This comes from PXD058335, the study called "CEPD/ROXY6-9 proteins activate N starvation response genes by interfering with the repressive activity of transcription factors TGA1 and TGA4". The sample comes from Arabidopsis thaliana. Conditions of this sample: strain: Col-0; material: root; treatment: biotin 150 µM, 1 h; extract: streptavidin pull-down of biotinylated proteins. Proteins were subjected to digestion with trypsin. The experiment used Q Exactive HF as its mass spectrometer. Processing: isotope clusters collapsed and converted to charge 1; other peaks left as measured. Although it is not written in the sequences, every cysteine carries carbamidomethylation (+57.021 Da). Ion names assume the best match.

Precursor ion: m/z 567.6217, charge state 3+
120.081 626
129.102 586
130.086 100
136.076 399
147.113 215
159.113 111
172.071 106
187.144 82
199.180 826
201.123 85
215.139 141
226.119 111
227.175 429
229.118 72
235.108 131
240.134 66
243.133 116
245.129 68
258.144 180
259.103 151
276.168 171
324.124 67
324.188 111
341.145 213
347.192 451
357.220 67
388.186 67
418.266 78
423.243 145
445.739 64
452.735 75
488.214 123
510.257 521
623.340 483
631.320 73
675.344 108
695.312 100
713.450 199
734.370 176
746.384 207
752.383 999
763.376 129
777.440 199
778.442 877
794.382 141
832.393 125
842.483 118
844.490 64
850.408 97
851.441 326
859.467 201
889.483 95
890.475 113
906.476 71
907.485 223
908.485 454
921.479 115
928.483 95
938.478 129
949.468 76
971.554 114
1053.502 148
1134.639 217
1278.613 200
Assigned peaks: 147.113: y1 +K | 347.192: y3 +AE | 510.257: y4 +Y | 623.340: y5 +L | 752.383: y6 +E | 851.441: y7 +V | 938.478: y8 +S | 1053.502: y9 +D | 1278.613: y11 +PQ | 276.168: b2 +FK | 423.243: b3 +F | 763.376: b6 +PQD | 850.408: b7 +S | 949.468: b8 +V | 129.102: y1-H2O | 130.086: y1-NH3 | 258.144: y2-H2O | 734.370: y6-H2O | 631.320: b5-NH3 | 832.393: b7-H2O | 921.479: a8 | 201.123: int. VE-CO | 215.139: int. EL-CO | 226.119: int. PQ | 229.118: int. VE | 235.108: int. YA | 243.133: int. EL | 245.129: int. FP | 341.145: int. PQD | 488.214: int. FPQD | 120.081: immonium F | 136.076: immonium Y
Assignment: FKFPQDSVELYAEK
Match probability: 0.99
Molecular formula: C80H117N17O24; Mass error: -1.4 ppm; Matched intensity: 56%; Order not shown by the fragments: F1-K2, P4-Q5, A12-E13